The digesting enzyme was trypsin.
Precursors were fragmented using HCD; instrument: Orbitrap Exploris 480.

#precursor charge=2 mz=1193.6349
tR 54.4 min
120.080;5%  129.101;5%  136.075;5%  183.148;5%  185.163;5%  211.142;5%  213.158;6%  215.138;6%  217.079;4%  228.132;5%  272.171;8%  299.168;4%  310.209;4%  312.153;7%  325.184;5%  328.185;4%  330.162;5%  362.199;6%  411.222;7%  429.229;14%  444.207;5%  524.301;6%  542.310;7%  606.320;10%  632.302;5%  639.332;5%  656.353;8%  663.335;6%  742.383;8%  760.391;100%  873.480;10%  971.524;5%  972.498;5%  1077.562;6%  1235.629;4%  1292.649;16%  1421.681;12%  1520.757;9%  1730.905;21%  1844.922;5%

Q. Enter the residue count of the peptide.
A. Its length is 24 residues.

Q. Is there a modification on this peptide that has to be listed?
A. No.

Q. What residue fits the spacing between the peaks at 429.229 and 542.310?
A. The gap is 113.081, which matches leucine or isoleucine (L/I), residue mass 113.084.

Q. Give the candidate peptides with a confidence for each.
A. VIDTLNPIVEGGTGFIPGPFGTGK
How sure: 99%

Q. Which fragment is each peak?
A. immonium F = 120.080, y1-H2O = 129.101, int(PI-CO) = 183.148, a2 = 185.163, int(PI) = 211.142, b2 = 213.158, int(TL) = 215.138, int(DT) = 217.079, int(LN) = 228.132, int(PIV) = 310.209, int(IDT-H2O) = 312.153, int(LNP) = 325.184, b3 = 328.185, int(IDT) = 330.162, y4 = 362.199, b4-H2O = 411.222, b4 = 429.229, int(DTLN) = 444.207, b5-H2O = 524.301, b5 = 542.310, y6 = 606.320, b6-NH3 = 639.332, b6 = 656.353, y7 = 663.335, y8-H2O = 742.383, y8 = 760.391, y9 = 873.480, y11 = 1077.562, y13 = 1235.629, y14 = 1292.649, y15 = 1421.681, y16 = 1520.757, y18 = 1730.905, y19 = 1844.922